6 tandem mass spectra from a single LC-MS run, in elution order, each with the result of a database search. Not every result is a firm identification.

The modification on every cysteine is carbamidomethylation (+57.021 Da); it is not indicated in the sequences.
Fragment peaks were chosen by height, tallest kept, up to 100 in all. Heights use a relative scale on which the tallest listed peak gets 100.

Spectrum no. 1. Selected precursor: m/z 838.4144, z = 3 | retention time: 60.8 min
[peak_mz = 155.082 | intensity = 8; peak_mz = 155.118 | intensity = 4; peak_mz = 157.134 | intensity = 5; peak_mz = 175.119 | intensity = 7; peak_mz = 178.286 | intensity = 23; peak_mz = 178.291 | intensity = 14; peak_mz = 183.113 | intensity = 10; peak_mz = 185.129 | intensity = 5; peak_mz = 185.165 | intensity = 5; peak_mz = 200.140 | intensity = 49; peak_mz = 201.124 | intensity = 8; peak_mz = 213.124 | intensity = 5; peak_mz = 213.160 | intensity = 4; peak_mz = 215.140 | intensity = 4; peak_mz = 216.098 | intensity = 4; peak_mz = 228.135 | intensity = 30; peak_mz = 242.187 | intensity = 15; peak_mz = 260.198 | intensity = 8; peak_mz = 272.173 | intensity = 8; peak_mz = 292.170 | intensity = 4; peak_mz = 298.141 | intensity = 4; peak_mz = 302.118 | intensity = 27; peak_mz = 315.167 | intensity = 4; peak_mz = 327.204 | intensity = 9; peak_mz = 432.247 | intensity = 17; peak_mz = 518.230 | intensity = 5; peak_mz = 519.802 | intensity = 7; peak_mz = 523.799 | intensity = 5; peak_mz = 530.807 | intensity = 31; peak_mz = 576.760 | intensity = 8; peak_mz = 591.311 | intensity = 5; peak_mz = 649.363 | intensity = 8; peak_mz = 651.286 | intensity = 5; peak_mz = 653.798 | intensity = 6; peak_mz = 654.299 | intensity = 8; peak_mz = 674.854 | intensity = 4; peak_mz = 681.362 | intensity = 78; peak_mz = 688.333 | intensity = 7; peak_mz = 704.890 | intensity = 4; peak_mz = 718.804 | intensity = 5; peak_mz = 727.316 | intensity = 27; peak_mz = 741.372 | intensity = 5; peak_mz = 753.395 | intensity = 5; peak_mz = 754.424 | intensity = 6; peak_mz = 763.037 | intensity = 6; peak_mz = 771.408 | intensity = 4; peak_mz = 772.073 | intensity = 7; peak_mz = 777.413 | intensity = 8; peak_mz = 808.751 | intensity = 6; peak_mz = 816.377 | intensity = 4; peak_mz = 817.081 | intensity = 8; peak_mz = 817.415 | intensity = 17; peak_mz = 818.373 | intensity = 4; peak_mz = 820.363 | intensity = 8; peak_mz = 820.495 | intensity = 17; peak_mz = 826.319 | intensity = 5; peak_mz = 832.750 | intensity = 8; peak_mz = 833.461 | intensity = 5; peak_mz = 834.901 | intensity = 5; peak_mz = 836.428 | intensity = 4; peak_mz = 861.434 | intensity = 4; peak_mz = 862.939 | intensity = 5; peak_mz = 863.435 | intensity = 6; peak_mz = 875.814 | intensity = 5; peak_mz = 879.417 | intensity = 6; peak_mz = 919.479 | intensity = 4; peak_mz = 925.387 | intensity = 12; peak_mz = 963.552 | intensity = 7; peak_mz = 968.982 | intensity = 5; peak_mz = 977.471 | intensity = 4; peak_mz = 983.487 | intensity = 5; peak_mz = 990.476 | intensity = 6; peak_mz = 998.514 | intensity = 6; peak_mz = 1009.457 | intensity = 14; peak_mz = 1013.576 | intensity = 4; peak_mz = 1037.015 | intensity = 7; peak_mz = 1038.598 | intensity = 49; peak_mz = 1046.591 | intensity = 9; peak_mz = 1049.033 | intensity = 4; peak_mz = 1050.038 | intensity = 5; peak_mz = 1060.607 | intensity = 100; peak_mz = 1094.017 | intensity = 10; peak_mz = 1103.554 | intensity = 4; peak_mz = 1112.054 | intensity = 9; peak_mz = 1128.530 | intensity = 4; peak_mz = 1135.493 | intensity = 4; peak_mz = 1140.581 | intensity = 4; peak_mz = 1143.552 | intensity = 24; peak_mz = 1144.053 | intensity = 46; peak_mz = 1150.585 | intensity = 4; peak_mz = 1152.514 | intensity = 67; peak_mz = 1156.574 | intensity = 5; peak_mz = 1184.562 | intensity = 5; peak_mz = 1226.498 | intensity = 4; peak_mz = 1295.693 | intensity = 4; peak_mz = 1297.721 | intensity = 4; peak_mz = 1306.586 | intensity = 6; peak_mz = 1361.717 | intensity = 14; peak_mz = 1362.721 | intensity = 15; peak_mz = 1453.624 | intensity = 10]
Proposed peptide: NIVDGNHQME[+14.0157]PGM[+15.9949]PE[+14.0157]SFNVLLK (40%); none of these (60%)
Measured neutral mass: 2512.221 Da
Matched peaks:
260.20	y2
820.50	y7
963.55	y8
1060.61	y9
530.81	y9²⁺
1361.72	y12
681.36	y12²⁺
1094.02	y19²⁺
1143.55	y20²⁺
228.14	b2
327.20	b3
1009.46	b9
1152.51	b10
576.76	b10²⁺
1306.59	b12
653.80	b12²⁺
1453.62	b13
727.32	b13²⁺
242.19	y2-H2O
1297.72	y12-CH4SO
649.36	y12-CH4SO²⁺
1135.49	b10-NH3
718.80	b13-NH3²⁺
200.14	a2
817.08	p-CH4SO³⁺
155.08	int(PG)
185.17	int(IV-CO)
213.16	int(IV)
298.14	int(E[+14.0157]PG)
302.12	int(PGM[+15.9949])
688.33	int(PE[+14.0157]SFNV)
654.30	b12²⁺ 13C
817.42	p-CH4SO³⁺ 13C
1144.05	y20²⁺ 13C
1362.72	y12 13C

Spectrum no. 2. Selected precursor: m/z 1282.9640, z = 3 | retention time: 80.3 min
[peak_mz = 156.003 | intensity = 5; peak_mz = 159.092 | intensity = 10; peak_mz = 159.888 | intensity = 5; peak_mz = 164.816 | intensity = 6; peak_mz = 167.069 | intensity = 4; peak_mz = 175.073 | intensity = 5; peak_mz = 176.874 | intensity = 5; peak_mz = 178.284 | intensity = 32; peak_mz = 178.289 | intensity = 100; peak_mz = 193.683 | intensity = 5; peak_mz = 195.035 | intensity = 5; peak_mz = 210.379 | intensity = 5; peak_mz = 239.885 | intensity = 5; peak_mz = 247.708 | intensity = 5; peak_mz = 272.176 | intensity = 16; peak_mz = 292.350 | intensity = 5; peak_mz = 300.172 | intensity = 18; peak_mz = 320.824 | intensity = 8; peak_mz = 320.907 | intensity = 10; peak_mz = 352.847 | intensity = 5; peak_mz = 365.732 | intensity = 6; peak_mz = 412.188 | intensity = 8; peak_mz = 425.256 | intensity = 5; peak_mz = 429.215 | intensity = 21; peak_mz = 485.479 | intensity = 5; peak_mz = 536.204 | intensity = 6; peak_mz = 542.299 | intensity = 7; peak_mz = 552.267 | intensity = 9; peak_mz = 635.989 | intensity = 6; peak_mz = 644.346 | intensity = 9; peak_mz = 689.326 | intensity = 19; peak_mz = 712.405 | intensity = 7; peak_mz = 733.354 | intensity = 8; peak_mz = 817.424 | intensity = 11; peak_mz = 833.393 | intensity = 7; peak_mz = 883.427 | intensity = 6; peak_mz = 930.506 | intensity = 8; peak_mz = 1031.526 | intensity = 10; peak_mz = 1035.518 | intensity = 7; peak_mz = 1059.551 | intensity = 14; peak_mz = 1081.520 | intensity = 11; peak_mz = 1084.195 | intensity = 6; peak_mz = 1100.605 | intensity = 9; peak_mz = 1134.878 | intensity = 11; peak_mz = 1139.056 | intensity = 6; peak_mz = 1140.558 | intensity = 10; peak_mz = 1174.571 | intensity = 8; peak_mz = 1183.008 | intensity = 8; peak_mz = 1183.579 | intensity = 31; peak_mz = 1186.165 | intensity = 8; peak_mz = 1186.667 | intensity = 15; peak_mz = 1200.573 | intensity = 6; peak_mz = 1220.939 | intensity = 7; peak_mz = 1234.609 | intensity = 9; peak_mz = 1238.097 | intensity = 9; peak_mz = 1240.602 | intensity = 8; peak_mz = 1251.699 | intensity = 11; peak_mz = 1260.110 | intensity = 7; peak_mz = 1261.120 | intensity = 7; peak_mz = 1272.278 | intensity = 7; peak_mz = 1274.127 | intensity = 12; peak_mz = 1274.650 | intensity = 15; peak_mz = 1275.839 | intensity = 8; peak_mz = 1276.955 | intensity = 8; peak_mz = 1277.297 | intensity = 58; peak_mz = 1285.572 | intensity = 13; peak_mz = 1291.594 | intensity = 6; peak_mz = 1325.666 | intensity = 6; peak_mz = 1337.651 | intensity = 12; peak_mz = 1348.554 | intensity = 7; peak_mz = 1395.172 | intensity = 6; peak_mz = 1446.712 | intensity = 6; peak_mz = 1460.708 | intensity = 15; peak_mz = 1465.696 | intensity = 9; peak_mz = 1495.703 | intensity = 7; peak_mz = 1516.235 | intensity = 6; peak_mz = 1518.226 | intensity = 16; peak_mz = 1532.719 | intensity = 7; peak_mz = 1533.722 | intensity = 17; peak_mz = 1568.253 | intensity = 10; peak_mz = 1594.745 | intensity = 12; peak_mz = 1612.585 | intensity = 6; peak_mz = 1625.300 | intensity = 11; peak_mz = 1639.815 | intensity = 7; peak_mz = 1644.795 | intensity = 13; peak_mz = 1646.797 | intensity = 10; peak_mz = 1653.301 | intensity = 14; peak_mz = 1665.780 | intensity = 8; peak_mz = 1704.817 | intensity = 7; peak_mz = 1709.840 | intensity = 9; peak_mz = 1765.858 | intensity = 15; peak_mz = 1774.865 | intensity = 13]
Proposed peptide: no reliable match
Measured neutral mass: 3845.870 Da

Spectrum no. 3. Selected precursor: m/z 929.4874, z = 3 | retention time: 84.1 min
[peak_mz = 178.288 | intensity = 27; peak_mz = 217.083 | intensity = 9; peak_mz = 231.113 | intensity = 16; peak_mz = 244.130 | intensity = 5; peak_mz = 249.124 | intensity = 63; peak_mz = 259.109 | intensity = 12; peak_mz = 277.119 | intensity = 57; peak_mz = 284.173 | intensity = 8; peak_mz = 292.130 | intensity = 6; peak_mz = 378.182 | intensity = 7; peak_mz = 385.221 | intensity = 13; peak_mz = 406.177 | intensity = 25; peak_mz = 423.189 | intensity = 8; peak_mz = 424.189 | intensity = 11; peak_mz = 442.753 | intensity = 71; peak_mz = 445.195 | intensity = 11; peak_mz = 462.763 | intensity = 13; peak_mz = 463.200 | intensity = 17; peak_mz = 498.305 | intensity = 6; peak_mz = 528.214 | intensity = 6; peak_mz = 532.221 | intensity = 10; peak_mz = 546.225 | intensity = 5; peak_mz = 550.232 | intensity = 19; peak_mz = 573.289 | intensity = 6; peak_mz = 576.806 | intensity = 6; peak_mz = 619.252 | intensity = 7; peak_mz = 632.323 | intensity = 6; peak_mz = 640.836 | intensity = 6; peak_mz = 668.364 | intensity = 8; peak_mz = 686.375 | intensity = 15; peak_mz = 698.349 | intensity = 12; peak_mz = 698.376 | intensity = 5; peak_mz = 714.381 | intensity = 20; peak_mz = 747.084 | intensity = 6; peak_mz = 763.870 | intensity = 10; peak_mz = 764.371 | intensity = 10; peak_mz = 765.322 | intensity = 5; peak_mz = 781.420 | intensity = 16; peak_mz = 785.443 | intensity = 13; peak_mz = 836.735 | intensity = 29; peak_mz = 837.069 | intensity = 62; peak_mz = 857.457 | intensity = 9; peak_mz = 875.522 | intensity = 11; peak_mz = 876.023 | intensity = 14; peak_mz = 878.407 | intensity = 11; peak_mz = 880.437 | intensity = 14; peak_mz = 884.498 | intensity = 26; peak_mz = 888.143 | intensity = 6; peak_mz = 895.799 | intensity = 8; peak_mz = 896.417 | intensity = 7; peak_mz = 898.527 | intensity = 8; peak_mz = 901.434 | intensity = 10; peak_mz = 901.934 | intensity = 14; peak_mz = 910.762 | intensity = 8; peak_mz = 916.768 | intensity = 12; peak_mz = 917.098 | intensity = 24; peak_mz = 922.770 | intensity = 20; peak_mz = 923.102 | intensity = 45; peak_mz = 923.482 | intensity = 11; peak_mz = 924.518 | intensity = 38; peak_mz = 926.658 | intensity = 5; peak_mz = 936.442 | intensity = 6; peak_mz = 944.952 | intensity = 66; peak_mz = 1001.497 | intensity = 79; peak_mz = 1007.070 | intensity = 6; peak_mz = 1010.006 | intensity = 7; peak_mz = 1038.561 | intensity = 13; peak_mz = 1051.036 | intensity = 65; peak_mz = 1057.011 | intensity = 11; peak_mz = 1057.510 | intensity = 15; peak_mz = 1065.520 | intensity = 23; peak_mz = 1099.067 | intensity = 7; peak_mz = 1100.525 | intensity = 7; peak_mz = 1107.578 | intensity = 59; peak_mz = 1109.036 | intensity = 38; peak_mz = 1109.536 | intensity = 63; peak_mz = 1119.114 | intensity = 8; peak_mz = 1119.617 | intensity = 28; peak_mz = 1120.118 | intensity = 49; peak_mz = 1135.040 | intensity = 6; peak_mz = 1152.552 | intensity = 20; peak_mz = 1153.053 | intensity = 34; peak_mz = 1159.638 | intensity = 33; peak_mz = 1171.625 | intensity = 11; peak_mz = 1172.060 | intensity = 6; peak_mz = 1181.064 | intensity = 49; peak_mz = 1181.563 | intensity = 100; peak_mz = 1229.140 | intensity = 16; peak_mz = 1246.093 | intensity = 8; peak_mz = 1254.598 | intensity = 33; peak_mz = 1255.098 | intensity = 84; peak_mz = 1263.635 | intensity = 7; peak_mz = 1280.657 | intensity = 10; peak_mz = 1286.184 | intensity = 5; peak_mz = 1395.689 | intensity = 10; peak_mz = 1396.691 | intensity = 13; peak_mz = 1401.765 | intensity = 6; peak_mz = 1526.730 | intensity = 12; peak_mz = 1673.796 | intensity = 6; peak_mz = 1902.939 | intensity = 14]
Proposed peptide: unassigned
Measured neutral mass: 2785.440 Da

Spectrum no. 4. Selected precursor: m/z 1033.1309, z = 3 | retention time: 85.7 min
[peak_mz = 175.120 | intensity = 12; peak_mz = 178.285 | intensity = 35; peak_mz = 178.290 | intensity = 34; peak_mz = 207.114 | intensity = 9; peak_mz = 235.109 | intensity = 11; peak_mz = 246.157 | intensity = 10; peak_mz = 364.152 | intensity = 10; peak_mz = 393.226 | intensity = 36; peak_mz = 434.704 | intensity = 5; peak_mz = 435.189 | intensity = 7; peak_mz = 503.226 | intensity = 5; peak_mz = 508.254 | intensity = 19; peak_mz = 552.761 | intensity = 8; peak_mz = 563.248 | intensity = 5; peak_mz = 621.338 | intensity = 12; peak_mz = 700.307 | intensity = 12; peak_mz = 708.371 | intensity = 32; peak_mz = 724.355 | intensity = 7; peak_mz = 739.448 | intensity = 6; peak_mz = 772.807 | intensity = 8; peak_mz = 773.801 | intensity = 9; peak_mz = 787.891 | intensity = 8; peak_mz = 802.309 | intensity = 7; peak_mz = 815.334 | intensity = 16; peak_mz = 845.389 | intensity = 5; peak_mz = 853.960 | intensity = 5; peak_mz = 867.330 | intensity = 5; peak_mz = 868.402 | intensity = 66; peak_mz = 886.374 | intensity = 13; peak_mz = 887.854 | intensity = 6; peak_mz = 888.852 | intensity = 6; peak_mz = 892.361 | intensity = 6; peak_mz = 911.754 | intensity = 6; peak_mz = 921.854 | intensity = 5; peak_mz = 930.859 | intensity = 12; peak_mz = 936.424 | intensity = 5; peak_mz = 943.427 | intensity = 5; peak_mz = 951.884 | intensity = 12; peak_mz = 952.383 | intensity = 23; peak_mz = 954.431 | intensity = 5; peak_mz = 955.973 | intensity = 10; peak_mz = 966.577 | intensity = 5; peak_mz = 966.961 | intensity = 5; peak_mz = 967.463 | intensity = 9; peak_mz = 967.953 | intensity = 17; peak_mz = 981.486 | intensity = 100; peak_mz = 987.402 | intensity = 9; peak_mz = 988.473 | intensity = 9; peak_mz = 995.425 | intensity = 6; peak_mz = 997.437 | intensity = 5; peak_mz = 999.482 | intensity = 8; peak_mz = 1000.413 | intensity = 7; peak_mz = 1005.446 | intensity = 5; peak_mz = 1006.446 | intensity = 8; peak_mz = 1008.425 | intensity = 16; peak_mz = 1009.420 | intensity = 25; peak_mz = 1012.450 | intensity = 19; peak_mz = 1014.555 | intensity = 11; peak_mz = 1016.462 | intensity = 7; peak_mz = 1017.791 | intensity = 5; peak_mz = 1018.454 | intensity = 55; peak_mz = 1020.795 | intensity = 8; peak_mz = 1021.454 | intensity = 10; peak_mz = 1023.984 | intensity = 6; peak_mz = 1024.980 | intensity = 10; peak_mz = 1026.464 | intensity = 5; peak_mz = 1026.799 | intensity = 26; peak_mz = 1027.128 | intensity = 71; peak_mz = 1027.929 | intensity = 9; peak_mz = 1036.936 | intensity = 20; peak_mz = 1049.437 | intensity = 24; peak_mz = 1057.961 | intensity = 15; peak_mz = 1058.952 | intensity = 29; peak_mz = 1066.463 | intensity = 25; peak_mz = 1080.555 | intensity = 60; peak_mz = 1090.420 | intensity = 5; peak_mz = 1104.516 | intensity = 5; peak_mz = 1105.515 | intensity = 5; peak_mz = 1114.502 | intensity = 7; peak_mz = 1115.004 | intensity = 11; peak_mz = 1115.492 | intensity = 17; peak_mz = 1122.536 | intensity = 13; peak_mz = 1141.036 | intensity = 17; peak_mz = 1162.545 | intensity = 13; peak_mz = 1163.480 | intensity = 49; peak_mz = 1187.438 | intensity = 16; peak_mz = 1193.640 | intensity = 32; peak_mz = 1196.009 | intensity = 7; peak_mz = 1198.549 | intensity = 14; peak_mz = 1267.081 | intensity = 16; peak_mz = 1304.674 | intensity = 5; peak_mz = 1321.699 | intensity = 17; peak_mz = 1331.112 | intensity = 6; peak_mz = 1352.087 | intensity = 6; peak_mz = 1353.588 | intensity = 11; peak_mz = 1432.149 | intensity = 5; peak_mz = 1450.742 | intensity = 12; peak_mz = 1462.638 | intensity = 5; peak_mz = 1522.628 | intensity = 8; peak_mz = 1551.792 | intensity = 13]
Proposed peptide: YAEAQHDAYNPFDTEQLVICSLDFAR plus an aluminium ion in place of three protons (+23.958 Da), site not determined (90%)
Measured neutral mass: 3096.371 Da
Matched peaks:
175.12	y1
246.16	y2
393.23	y3
508.25	y4
621.34	y5
708.37	y6
868.40	y7
434.70	y7²⁺
981.49	y8
1080.56	y9
1193.64	y10
1321.70	y11
1450.74	y12
1551.79	y13
967.95	y16²⁺
1024.98	y17²⁺
1432.15	y24²⁺
235.11	b2
364.15	b3
435.19	b4
563.25	b5
700.31	b6
815.33	b7
886.37	b8
1049.44	b9
1163.48	b10
773.80	b13²⁺
1009.42	b17²⁺
1058.95	b18²⁺
1115.49	b19²⁺
1304.67	y11-NH3
1016.46	y17-NH3²⁺
1000.41	b17-H2O²⁺
207.11	a2
1027.13	p-H2O³⁺

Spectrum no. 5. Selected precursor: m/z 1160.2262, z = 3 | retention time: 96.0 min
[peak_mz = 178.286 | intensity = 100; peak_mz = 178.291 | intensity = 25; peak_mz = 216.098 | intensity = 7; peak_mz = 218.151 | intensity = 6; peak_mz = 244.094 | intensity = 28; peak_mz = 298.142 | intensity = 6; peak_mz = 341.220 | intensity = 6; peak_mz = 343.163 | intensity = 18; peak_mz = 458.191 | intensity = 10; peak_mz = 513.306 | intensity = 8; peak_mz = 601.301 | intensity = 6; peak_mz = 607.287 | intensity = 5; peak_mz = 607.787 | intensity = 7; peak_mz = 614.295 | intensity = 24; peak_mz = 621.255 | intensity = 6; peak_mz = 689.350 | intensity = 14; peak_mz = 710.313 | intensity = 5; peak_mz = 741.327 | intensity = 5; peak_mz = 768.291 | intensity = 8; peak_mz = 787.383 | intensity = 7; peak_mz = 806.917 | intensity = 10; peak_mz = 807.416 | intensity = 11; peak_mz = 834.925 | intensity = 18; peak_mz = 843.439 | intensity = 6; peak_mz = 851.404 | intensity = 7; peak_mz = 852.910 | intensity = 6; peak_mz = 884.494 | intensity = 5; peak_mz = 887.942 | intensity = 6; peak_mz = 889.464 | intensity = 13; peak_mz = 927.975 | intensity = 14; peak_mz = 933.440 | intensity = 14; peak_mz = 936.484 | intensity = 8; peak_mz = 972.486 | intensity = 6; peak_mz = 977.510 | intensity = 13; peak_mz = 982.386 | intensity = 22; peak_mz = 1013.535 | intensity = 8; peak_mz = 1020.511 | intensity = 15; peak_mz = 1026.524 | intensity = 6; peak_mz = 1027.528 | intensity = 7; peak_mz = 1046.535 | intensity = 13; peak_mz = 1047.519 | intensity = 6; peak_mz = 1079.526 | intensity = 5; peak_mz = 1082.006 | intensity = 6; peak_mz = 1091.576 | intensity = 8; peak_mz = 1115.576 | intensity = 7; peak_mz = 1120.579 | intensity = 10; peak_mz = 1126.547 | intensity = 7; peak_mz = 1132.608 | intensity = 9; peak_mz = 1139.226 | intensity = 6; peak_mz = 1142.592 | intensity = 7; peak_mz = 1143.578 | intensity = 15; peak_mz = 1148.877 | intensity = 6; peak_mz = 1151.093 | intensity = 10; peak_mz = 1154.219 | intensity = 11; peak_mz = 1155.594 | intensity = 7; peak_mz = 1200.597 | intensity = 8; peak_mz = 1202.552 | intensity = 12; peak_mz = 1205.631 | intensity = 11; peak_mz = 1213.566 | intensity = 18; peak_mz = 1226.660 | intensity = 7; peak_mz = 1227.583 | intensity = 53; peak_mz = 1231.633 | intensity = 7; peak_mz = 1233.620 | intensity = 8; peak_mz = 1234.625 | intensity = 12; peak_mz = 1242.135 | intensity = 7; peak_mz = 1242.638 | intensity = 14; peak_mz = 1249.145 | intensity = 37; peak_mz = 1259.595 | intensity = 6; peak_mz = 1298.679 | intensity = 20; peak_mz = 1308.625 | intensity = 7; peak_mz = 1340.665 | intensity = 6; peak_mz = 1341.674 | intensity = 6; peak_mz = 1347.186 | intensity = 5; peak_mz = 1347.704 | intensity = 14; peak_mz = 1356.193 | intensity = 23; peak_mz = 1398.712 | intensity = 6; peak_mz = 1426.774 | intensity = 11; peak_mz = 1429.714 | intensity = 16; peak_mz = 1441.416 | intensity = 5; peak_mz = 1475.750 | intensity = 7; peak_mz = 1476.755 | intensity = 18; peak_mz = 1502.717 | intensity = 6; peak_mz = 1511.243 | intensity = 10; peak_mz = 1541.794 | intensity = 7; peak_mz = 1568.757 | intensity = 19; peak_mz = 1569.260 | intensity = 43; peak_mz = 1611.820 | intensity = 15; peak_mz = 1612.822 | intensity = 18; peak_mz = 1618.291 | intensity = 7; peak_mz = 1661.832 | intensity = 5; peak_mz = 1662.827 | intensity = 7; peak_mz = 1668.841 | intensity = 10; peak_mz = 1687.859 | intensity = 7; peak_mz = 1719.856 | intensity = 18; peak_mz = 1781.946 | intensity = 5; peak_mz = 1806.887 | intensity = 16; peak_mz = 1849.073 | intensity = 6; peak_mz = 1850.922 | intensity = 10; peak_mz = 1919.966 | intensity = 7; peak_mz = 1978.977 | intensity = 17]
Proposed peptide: unknown
Measured neutral mass: 3477.657 Da

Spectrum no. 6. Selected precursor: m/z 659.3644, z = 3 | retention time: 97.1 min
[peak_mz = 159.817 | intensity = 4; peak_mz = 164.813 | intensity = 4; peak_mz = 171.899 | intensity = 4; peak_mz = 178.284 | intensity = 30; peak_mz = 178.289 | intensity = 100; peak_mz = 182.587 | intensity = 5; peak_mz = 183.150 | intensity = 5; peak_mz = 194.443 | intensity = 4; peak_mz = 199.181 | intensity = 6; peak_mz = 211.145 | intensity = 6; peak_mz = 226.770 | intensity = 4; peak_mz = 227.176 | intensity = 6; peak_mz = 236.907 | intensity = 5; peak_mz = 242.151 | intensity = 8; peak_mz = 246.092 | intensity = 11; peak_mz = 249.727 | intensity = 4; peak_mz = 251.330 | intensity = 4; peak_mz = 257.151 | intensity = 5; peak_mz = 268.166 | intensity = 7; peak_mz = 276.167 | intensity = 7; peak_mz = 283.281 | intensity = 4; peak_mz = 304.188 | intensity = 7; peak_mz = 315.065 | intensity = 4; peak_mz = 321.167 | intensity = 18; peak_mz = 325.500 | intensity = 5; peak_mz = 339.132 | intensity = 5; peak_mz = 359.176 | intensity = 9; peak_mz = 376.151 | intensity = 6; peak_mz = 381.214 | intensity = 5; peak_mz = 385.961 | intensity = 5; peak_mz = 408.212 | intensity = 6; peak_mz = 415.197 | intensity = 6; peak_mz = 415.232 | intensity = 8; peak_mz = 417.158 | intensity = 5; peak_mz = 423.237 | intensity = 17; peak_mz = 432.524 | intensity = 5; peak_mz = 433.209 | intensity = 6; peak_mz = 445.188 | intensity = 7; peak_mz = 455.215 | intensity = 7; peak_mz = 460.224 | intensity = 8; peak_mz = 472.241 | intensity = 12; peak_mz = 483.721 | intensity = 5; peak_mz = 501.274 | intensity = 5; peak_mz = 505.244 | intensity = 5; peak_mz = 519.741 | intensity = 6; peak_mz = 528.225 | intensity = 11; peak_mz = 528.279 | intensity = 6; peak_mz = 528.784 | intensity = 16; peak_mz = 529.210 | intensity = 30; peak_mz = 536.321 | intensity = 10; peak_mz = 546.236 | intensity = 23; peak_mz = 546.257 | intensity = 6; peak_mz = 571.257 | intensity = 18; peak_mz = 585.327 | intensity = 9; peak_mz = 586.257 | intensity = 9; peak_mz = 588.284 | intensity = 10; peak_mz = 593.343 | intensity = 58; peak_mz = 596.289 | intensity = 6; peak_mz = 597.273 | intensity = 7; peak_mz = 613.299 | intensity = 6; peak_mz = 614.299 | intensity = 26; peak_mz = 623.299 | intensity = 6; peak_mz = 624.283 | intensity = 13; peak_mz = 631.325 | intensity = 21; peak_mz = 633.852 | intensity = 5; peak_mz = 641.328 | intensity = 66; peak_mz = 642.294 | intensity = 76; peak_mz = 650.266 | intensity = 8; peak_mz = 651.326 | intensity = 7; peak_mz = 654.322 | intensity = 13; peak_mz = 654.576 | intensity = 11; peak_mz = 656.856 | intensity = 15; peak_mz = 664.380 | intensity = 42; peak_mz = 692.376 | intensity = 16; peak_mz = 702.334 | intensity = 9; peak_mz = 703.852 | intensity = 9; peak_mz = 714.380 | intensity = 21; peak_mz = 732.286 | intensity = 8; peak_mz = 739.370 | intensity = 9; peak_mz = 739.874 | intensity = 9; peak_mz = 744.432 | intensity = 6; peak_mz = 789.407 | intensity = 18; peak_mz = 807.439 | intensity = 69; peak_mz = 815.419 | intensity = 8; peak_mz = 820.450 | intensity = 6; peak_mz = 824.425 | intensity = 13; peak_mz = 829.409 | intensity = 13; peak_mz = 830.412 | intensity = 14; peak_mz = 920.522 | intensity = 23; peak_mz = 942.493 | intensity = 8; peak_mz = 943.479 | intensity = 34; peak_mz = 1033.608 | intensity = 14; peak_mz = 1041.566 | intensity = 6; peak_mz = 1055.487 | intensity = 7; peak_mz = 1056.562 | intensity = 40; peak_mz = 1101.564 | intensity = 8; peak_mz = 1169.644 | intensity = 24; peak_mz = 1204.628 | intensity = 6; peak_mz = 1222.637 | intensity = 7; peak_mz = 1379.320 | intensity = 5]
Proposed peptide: KDLSEELQILE[+14.0157]AGLFSR[+14.0157] (90%)
Error: +4.4 ppm | Bonds covered: 10 of 16 | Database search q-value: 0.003 | Measured neutral mass: 1975.071 Da
Matched peaks:
276.17	y2
423.24	y3
536.32	y4
593.34	y5
664.38	y6
807.44	y7
920.52	y8
1033.61	y9
702.33	b6
815.42	b7
408.21	b7²⁺
943.48	b8
472.24	b8²⁺
1056.56	b9
528.78	b9²⁺
1169.64	b10
585.33	b10²⁺
656.86	b11²⁺
692.38	b12²⁺
242.15	int(AGL)

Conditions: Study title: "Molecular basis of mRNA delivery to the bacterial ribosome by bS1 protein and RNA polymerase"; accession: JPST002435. Taxonomy: Escherichia coli. Whole-cell cross-linking of E. coli, RpoB pull-down, digestion, peptide size-exclusion chromatography fractionation; LC-MS/MS on Orbitrap Fusion Lumos. Sample details: fraction: peptide SEC fraction 7. The proteins had been digested by trypsin. Data were collected with HCD fragmentation on Orbitrap Fusion Lumos.